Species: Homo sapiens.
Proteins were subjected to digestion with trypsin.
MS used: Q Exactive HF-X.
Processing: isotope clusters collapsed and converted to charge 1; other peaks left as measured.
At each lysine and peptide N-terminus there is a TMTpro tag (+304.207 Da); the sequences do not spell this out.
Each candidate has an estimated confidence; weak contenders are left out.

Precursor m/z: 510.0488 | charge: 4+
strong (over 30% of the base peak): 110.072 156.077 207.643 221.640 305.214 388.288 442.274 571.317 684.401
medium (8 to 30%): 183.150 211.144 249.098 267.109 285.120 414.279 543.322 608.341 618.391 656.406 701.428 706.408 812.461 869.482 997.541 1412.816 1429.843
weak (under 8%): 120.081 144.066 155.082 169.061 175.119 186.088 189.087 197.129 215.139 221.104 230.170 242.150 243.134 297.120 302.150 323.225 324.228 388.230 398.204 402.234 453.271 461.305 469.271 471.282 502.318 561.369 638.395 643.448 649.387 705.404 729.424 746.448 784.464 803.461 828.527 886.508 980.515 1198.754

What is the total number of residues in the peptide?
12 residues long.

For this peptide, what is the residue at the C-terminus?
Histidine (H).

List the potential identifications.
HELQGQKPLLEH
Match confidence: very high
Next best: none

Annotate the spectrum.
110.072 = imm. H | 156.077 = y1 | 183.150 = internal PL-CO | 186.088 = internal QG | 211.144 = internal PL | 215.139 = internal EL-CO | 221.640 = b1++ | 242.150 = internal LQ | 243.134 = internal EL | 267.109 = y2-H2O | 285.120 = y2 | 305.214 = whole tag | 324.228 = internal PLL | 398.204 = y3 | 414.279 = a1 | 442.274 = b1 | 453.271 = internal PLLE | 543.322 = a2 | 561.369 = internal QK | 571.317 = b2 | 608.341 = y5 | 618.391 = internal GQK | 643.448 = internal KPL | 656.406 = a3 | 684.401 = b3 | 746.448 = internal QGQK | 784.464 = a4 | 812.461 = b4 | 869.482 = b5 | 980.515 = b6-NH3 | 997.541 = b6 | 1412.816 = b7-NH3 | 1429.843 = b7

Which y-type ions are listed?
y1, y2, y3 and y5.

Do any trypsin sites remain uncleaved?
Count: 0.

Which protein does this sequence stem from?
Protein FAM114A2 (FAM114A2, Q9NRY5), residues 494 to 505.

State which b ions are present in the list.
b1, b2, b3, b4, b5, b6 and b7.